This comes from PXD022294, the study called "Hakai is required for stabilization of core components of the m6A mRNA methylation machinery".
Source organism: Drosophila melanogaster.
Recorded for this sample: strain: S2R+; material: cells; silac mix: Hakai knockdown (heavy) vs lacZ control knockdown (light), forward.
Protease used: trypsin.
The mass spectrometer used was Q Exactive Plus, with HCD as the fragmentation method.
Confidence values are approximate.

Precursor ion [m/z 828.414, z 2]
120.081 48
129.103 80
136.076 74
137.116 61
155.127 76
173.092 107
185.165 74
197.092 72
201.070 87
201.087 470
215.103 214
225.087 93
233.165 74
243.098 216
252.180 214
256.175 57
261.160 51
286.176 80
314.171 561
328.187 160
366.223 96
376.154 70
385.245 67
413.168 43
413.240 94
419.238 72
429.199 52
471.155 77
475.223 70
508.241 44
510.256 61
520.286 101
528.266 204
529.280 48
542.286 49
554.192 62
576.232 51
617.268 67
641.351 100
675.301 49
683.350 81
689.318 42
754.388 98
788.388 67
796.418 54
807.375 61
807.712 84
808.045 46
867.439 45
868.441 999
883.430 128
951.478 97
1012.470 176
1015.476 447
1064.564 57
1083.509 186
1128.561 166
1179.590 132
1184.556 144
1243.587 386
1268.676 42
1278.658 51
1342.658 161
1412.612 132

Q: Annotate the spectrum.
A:
| m/z | ion |
|---|---|
| 155.127 | y1 |
| 252.180 | y2 |
| 366.223 | y3 |
| 868.441 | y7 |
| 1015.476 | y8 |
| 508.241 | y8^2+ |
| 1128.561 | y9 |
| 1243.587 | y10 |
| 1342.658 | y11 |
| 201.087 | b2 |
| 314.171 | b3 |
| 413.240 | b4 |
| 528.266 | b5 |
| 641.351 | b6 |
| 788.388 | b7 |
| 137.116 | y1-H2O |
| 951.478 | y8-CH4SO |
| 1064.564 | y9-CH4SO |
| 1179.590 | y10-CH4SO |
| 1278.658 | y11-CH4SO |
| 510.256 | b5-H2O |
| 173.092 | a2 |
| 286.176 | a3 |
| 385.245 | a4 |
| 796.418 | precursor-CH4SO^2+ |
| 215.103 | VD internal |
| 328.187 | IVD internal |
| 376.154 | DIM[Oxidation] internal |
| 475.223 | VDIM[Oxidation] internal |
| 617.268 | PNQYN internal |
| 136.076 | Imm-Y |

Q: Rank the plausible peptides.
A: AEIVDIM[Oxidation]PNQYNPK[Label:13C(6)15N(2)]
Reliability: confident